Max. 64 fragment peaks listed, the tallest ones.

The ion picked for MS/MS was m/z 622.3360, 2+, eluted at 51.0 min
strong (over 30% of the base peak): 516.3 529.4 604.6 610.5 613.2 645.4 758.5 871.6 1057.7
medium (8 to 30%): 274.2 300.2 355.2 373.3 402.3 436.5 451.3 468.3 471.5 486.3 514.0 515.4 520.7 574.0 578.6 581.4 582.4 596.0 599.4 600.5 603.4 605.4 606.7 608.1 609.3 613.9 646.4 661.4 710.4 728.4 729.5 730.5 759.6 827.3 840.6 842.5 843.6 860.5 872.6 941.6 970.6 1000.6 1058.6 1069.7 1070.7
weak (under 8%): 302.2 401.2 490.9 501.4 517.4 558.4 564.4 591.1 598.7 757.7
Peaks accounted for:
- 274.2: y2
- 402.3: y3
- 516.3: y4
- 645.4: y5
- 758.5: y6
- 871.6: y7
- 436.5: y7 2+
- 1000.6: y8
- 1057.7: y9
- 529.4: y9 2+
- 373.3: b4
- 486.3: b5
- 599.4: b6
- 728.4: b7
- 842.5: b8
- 970.6: b9
- 1069.7: b10
- 355.2: b4-H2O
- 468.3: b5-H2O
- 581.4: b6-H2O
- 710.4: b7-H2O
- 613.2: prec-H2O 2+
- 517.4: y4 iso1
- 646.4: y5 iso1
- 759.6: y6 iso1
- 843.6: b8 iso1
- 872.6: y7 iso1
- 1058.6: y9 iso1
- 1070.7: b10 iso1
Putative peptide: SVGELLQ[Deamidated]NQVR [0.95]
Mods: deamidation on Q7; Theoretical neutral mass: 1242.6568 Da; Precursor mass error: +0.5 ppm; Backbone bonds with an ion: 9 of 10; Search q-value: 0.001; Protein match: DNA-directed RNA polymerase subunit beta (rpoB, Q18CF1); Protein positions: 431-441; Protein's organism: Clostridioides difficile; Neutral mass: 1242.657 Da; Stretches of unproven order: S1-V2

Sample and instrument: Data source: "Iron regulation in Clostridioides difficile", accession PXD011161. Source species: Clostridioides difficile 050-P50-2011. Conditions of this sample: material: cells (cytoplasmic proteome); genotype: wild type; treatment: high iron; dose: 15 µM iron; time: exponential growth phase; medium: Clostridium difficile minimal medium (CDMM). The proteins had been digested by trypsin. Fragmentation: CID; instrument: LTQ Orbitrap Elite. MS2 resolution: low (0.5 m/z tolerance).